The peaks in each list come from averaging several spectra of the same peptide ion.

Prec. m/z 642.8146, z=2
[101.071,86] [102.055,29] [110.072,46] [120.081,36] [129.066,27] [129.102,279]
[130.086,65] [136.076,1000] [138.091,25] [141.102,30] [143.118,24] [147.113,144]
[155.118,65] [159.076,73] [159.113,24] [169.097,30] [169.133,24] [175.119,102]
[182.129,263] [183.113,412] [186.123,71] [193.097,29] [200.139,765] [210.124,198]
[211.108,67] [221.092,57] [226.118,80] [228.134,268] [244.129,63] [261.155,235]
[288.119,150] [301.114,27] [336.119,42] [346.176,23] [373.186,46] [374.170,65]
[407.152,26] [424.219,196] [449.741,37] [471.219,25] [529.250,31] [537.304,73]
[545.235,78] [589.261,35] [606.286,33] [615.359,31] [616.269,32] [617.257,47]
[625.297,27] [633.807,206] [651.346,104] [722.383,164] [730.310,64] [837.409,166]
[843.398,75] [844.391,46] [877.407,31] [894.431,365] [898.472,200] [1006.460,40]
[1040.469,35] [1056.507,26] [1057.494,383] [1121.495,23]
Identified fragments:
- y1 +K, 147.113
- y2 +N, 261.155
- y3 +Y, 424.219
- y4 +L, 537.304
- y5 +N, 651.346
- y6 +A, 722.383
- y7 +N(deam), 837.409
- y8 +G, 894.431
- y9 +Y, 1057.494
- y9^2, 529.250
- b2 +QV, 228.134
- y1-H2O, 129.102
- y1-NH3, 130.086
- y2-NH3, 244.129
- y8-NH3, 877.407
- y9-NH3, 1040.469
- b2-H2O, 210.124
- b2-NH3, 211.108
- b3-H2O, 373.186
- b3-NH3, 374.170
- b5-H2O, 545.235
- b6-H2O, 616.269
- b6-NH3, 617.257
- b7-H2O, 730.310
- b8-H2O, 843.398
- b8-NH3, 844.391
- b9-H2O, 1006.460
- b10-NH3, 1121.495
- a1, 101.071
- a2, 200.139
- prec-H2O^2, 633.807
- int(YG-CO), 193.097
- int(YG), 221.092
- int(N(deam)AN), 301.114
- int(YGN(deam)), 336.119
- int(YGN(deam)A), 407.152
- Y immonium, 136.076
Match: QVYGN(deam)ANLYNK (99%)
Modifications: deamidation on N5; Formula: C57H85N15O19; Matched intensity: 74%; Bond coverage: 9 of 10; Taxon: Escherichia coli

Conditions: Organism(s): Escherichia coli. The spectra were recorded with HCD fragmentation.